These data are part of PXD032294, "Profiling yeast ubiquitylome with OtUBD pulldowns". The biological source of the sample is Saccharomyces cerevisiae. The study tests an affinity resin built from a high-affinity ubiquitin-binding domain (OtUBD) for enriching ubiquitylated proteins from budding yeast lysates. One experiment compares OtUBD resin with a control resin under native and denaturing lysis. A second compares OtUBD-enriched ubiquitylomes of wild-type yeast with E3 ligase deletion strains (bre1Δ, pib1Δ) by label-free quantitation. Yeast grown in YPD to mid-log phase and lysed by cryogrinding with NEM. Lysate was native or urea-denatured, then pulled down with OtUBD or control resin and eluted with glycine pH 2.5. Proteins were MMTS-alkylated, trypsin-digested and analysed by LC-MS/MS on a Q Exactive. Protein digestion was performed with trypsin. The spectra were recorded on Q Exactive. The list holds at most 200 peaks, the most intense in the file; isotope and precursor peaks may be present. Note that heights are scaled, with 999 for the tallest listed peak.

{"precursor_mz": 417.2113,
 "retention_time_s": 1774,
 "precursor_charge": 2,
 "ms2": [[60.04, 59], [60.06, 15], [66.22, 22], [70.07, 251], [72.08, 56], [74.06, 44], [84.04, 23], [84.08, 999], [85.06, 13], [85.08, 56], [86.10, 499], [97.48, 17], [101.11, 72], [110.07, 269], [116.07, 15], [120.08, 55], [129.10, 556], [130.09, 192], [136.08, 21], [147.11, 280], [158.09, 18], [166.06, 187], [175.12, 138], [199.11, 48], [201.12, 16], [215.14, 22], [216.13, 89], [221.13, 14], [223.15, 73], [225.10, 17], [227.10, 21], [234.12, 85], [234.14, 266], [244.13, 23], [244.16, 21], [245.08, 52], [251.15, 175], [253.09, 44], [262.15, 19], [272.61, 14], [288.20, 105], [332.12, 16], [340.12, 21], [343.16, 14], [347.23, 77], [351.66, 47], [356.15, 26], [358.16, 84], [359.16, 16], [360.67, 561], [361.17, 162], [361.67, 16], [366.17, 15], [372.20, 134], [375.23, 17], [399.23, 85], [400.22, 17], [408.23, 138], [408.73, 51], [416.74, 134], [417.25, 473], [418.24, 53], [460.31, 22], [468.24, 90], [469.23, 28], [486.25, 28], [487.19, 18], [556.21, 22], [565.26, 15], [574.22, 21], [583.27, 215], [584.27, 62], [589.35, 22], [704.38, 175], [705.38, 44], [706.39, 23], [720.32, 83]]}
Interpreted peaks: 147.11 y1 +K | 234.14 y2 +S | 468.24 y4 +SF | 583.27 y5 +D | 720.32 y6 +H | 360.67 y6²⁺ | 251.15 b2 +IH | 366.17 b3 +D | 129.10 y1-H2O | 130.09 y1-NH3 | 216.13 y2-H2O | 565.26 y5-H2O | 351.66 y6-H2O²⁺ | 223.15 a2 | 225.10 internal HD-CO | 253.09 internal HD | 340.12 internal HDS | 487.19 internal HDSF | 60.04 imm(S) | 84.08 imm(K-NH3) | 86.10 imm(L/I) | 101.11 imm(K) | 110.07 imm(H) | 120.08 imm(F) | 85.08 imm(K-NH3) iso1 | 361.17 y6²⁺ iso1 | 361.67 y6²⁺ iso2 | 584.27 y5 iso1
Interpretation: IHDSFSK
Confidence: 99%
Explained intensity: 63%
Bonds covered: 5 of 6
Protein's organism: Saccharomyces cerevisiae
Likely co-fragmented peptide: KDEILSK, 2+, precursor 416.74. Ions: 244.13 b2 | 347.23 y3 | 460.31 y4 | 486.25 b4 | 589.35 y5 | 704.38 y6